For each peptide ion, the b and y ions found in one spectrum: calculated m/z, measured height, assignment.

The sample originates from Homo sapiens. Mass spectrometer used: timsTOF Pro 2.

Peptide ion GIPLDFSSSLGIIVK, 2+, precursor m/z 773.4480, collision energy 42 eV
- 246.181 → 0.295 y2
- 359.265 → 0.271 y3
- 381.250 → 0.152 b4
- 472.349 → 0.180 y4
- 496.277 → 0.125 b5
- 529.371 → 0.396 y5
- 642.455 → 0.130 y6
- 643.345 → 0.083 b6
- 729.487 → 0.321 y7
- 730.377 → 0.097 b7
- 816.519 → 0.538 y8
- 817.409 → 0.044 b8
- 903.551 → 1.000 y9
- 904.441 → 0.255 b9
- 1017.525 → 0.185 b10
- 1050.619 → 0.310 y10
- 1165.646 → 0.229 y11
- 1278.730 → 0.112 y12
- 1375.783 → 0.083 y13

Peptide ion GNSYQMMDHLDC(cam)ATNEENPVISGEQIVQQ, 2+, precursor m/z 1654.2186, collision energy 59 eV
- 615.346 → 1.000 y5
- 888.442 → 0.621 y8
- 1177.476 → 0.793 b10
- 1197.647 → 0.230 y11
- 1624.619 → 0.103 b14

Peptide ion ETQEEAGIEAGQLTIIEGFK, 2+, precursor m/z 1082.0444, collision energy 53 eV
- 480.245 → 0.372 y4
- 488.199 → 0.830 b4
- 593.329 → 0.840 y5
- 617.241 → 0.819 b5
- 688.278 → 0.596 b6
- 706.413 → 0.979 y6
- 745.300 → 1.000 b7
- 858.384 → 0.564 b8
- 1105.625 → 0.681 y10
- 1305.705 → 0.670 y12
- 1475.810 → 0.575 y14